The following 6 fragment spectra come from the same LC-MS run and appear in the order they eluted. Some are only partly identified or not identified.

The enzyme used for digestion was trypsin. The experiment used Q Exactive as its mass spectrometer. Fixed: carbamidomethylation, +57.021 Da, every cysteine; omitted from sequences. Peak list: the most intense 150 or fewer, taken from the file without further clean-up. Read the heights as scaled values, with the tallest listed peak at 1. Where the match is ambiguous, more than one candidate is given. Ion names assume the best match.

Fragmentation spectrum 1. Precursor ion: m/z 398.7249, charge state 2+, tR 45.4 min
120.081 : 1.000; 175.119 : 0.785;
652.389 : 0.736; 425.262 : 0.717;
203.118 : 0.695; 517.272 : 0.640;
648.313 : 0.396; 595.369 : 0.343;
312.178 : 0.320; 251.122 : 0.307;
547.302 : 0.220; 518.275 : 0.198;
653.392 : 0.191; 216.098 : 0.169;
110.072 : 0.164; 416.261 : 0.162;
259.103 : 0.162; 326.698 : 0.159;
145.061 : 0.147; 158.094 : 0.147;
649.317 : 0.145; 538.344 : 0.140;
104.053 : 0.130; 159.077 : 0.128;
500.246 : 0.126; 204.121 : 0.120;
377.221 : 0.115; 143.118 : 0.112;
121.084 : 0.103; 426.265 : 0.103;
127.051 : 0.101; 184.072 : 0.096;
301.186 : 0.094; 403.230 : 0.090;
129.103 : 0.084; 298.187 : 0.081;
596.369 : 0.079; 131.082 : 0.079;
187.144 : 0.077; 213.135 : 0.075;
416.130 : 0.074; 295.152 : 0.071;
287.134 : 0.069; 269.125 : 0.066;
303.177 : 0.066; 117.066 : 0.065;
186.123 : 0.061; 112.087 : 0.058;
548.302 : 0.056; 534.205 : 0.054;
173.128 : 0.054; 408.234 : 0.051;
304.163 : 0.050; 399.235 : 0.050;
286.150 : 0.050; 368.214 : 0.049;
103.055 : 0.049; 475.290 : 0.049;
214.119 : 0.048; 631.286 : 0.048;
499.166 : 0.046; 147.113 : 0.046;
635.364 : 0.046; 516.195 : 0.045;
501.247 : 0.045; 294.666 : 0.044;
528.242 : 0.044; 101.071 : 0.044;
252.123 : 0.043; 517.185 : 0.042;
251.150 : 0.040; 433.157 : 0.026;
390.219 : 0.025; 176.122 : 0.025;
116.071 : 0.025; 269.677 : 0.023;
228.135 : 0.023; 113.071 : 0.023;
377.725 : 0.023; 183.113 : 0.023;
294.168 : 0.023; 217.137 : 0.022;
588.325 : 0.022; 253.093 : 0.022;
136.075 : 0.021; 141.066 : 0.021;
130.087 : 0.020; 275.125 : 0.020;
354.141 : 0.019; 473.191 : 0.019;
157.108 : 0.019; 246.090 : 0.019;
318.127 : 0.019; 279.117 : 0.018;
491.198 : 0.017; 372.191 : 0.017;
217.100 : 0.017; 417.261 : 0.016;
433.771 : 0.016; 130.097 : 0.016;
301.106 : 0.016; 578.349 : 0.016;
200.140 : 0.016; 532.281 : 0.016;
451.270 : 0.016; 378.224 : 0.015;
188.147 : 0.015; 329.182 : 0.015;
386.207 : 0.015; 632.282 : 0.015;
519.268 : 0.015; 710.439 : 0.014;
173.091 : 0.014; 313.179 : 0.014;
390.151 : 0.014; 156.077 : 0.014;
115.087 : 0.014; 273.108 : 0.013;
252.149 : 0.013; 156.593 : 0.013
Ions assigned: 110.072 (H immonium); 112.087 (R-17 immonium); 117.066 (a1); 145.061 (b1); 157.108 (y1-18); 158.094 (y1-17); 175.119 (y1); 176.122 (y1 iso1); 184.072 (b2-18); 228.135 (internal GGI); 259.103 (b3); 269.677 (y4(2+)); 294.168 (y2-18); 295.152 (y2-17); 298.187 (y5(2+)); 312.178 (y2); 313.179 (y2 iso1); 326.698 (y6(2+)); 372.191 (b4); 408.234 (y3-17); 425.262 (y3); 426.265 (y3 iso1); 538.344 (y4); 595.369 (y5); 596.369 (y5 iso1); 635.364 (y6-17); 652.389 (y6); 653.392 (y6 iso1)
Top candidate: [Carbamyl]-TGGILHR (fairly high)
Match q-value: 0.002

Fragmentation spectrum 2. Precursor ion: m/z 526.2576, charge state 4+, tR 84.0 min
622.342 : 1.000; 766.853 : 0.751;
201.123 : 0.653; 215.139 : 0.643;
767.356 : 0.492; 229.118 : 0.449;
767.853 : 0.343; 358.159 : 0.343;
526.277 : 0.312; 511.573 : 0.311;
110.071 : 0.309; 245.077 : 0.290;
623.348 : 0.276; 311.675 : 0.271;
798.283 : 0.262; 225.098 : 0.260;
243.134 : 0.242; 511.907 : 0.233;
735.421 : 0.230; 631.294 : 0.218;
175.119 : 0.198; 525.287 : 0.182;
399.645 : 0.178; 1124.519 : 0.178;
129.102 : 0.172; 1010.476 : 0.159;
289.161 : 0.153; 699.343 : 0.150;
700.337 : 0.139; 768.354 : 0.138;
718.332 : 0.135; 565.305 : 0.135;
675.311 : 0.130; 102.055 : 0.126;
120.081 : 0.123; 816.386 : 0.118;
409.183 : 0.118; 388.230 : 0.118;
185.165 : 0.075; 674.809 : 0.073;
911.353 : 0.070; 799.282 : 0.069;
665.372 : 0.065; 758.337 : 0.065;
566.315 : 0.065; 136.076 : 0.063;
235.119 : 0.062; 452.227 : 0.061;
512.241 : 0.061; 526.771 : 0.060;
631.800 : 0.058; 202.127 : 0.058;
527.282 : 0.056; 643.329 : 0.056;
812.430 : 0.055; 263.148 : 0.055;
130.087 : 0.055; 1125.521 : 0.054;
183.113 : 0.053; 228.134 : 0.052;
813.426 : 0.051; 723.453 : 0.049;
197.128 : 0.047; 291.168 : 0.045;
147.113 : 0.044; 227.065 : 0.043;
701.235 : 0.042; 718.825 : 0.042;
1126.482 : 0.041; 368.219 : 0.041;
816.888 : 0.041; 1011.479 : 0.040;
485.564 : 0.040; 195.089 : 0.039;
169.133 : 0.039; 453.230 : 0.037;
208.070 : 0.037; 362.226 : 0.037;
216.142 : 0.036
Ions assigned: no ion series assigned
Top candidate: none found

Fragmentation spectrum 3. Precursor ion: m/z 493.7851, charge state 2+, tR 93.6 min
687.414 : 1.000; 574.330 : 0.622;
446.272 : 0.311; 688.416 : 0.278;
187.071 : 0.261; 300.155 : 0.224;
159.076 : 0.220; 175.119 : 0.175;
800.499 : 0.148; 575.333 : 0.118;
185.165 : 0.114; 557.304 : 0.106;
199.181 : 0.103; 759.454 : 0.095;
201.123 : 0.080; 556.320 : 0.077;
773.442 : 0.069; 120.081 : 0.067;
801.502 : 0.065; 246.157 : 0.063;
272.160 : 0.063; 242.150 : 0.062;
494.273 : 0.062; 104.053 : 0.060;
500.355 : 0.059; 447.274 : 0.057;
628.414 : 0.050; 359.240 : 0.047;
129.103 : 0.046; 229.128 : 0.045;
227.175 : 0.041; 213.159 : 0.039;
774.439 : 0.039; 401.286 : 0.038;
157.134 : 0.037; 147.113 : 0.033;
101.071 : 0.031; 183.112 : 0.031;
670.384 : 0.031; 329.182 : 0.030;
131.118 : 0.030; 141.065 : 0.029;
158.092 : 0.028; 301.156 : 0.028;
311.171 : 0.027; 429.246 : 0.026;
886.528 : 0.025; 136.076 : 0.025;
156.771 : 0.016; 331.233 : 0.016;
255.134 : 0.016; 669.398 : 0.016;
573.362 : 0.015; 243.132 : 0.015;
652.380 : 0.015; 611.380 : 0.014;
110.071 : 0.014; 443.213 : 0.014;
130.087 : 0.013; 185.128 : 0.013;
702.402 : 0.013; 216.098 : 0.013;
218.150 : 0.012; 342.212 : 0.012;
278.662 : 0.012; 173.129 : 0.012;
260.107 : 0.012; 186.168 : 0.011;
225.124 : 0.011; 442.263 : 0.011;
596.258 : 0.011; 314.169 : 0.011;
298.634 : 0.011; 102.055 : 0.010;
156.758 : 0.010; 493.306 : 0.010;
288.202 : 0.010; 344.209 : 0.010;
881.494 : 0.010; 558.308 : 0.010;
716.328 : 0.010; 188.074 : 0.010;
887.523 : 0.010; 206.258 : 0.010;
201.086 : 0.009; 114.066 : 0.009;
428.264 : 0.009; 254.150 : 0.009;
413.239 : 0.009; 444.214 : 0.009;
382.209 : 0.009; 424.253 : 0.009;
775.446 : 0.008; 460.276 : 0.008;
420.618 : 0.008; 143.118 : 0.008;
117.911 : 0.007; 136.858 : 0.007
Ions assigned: no ion series assigned
Top candidate: unknown

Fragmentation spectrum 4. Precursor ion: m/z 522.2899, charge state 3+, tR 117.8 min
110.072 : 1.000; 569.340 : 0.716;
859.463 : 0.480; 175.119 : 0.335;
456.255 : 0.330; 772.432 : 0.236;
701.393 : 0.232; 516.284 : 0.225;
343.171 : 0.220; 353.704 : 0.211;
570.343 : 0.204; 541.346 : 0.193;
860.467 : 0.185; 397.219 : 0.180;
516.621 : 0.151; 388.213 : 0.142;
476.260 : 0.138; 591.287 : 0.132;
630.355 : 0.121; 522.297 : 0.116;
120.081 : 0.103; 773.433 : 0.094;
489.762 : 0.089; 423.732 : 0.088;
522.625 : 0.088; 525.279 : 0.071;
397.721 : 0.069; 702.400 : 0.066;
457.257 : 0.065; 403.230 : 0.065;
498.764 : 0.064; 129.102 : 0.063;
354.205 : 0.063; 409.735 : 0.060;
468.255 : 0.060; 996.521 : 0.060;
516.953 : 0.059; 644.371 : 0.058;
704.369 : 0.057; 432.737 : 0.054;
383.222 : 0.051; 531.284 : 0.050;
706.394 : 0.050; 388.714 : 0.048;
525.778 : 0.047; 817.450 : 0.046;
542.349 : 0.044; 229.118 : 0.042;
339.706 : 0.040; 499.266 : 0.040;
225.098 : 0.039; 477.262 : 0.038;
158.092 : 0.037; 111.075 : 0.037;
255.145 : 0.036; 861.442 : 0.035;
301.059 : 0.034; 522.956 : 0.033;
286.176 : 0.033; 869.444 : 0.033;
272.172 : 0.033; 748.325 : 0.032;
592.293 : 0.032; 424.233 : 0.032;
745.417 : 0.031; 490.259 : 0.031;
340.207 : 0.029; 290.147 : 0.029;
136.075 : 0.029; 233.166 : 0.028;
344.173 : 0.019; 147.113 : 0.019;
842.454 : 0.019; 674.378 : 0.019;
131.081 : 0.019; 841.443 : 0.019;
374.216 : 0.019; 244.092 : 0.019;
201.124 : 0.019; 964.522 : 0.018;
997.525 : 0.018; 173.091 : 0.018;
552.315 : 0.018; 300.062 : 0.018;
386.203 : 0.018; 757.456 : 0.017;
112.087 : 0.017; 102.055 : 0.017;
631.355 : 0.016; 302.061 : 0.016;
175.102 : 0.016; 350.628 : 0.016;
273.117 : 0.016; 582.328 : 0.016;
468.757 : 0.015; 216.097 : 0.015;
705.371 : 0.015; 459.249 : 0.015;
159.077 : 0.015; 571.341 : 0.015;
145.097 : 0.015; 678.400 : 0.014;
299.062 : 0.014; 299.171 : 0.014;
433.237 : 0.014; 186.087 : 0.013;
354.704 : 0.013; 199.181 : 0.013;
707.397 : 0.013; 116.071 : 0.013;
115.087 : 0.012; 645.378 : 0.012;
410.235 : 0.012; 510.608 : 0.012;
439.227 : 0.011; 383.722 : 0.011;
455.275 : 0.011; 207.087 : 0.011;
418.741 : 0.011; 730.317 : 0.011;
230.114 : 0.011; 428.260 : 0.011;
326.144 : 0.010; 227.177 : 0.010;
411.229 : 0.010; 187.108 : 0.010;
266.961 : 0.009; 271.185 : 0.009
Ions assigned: no ion series assigned
Top candidate: no peptide assigned

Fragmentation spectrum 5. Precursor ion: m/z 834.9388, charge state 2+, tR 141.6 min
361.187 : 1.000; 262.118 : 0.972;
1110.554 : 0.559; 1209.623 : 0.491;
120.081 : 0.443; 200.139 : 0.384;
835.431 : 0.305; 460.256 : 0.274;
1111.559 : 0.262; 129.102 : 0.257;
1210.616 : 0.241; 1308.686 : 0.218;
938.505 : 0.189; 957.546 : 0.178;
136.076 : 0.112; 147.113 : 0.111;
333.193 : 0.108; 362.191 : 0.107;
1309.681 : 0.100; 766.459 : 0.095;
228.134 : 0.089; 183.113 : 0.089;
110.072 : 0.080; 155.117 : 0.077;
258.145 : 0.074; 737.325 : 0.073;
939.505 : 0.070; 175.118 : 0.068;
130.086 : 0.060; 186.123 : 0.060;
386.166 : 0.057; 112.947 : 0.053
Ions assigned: 110.072 (H immonium); 120.081 (F immonium); 129.102 (y1-18); 130.086 (y1-17); 147.113 (y1); 228.134 (internal GLG); 262.118 (b2); 333.193 (a3); 361.187 (b3); 362.191 (b3 iso1); 460.256 (b4); 766.459 (y8); 938.505 (y10); 939.505 (y10 iso1); 1110.554 (y12); 1111.559 (y12 iso1); 1209.623 (y13); 1210.616 (y13 iso1); 1308.686 (y14); 1309.681 (y14 iso1)
Top candidate: [Carbamyl]-AFVVVGDGDGHVGLGVK (very low)

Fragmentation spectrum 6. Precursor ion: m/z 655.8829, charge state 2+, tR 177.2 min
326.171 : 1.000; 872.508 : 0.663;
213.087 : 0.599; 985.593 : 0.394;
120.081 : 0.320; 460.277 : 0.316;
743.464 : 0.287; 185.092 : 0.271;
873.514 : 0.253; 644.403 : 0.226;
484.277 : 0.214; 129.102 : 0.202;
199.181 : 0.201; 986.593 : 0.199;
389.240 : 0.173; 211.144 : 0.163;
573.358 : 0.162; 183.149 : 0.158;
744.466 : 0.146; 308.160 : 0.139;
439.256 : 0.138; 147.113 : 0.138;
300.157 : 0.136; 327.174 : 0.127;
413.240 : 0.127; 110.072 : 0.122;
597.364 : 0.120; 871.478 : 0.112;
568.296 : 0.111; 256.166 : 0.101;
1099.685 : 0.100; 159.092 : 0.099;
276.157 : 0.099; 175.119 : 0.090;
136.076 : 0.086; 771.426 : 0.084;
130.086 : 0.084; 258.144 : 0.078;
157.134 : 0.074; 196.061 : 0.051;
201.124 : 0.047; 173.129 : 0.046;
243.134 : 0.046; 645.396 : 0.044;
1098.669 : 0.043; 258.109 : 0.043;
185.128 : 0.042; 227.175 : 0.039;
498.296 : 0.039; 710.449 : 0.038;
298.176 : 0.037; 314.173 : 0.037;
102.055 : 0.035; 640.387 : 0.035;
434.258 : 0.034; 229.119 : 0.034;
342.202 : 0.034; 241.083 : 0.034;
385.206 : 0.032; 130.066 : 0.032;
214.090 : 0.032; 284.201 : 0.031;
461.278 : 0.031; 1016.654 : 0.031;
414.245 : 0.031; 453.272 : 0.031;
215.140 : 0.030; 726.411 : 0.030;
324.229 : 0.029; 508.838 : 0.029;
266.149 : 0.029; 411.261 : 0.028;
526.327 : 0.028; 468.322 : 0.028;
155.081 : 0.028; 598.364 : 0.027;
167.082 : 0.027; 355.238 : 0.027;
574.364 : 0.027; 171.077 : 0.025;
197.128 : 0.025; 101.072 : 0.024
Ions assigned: no ion series assigned
Top candidate: no peptide assigned